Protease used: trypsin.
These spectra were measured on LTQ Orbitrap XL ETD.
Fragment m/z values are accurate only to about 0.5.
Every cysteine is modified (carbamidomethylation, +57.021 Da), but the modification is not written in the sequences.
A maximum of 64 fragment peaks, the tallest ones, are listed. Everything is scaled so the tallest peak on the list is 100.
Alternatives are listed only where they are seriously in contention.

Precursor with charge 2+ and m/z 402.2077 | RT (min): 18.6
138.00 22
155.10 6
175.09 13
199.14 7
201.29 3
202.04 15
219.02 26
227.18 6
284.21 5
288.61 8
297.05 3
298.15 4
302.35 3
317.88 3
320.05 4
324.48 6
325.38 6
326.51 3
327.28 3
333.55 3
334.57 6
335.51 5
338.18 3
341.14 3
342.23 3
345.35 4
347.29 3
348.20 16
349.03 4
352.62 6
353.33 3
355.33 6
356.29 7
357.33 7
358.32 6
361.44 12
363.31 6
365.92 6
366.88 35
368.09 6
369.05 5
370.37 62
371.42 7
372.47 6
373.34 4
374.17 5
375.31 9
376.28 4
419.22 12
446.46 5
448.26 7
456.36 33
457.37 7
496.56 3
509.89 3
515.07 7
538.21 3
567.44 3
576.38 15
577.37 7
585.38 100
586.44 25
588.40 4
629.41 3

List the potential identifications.
1. AM(ox)EAPIR, very strong

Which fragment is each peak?
y1 175.09, b2 219.02, b3 348.20, y6 2+ 366.88, b4 419.22, y4 456.36, y4 isotope 457.37, y5 585.38, y5 isotope 586.44, b6 629.41

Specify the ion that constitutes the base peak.
The signal at m/z 585.38 is annotated y5: the last 5 residues (EAPIR), charge 1+.